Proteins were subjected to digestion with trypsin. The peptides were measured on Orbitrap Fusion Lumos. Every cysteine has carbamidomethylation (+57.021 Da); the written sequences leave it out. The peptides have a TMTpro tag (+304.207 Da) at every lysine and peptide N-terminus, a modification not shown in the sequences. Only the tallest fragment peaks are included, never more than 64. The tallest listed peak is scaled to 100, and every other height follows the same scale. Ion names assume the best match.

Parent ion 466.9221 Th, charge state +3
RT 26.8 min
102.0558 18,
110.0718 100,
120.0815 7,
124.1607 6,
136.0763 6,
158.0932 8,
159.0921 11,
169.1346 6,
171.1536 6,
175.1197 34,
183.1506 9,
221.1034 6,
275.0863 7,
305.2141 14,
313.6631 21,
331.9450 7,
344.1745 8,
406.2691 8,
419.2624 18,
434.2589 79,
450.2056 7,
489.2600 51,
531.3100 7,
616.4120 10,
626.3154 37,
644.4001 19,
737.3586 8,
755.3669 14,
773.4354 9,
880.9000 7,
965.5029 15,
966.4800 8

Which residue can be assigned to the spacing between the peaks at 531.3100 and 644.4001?
The interval measures 113.0901 and matches leucine or isoleucine (L/I), residue mass 113.0841.

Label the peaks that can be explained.
175.1197 (y1 +R), 489.2600 (y4 +GAW), 626.3154 (y5 +H), 313.6631 (y5++), 755.3669 (y6 +E), 965.5029 (y8 +PL), 434.2589 (b1 +E), 531.3100 (b2 +P), 644.4001 (b3 +L), 773.4354 (b4 +E), 158.0932 (y1-NH3), 344.1745 (y2-NH3), 737.3586 (y6-H2O), 406.2691 (a1), 102.0558 (E immonium), 110.0718 (H immonium), 159.0921 (W immonium), 305.2141 (intact tag)

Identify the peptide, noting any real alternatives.
EPLEHGAWR (high, 99%)

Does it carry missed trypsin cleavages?
There are none.

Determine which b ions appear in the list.
b1, b2, b3 and b4.

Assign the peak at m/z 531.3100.
m/z 531.3100 is due to b2, that is, the first 2 residues (EP), charge 1+.

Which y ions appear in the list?
y1, y4, y5, y6 and y8.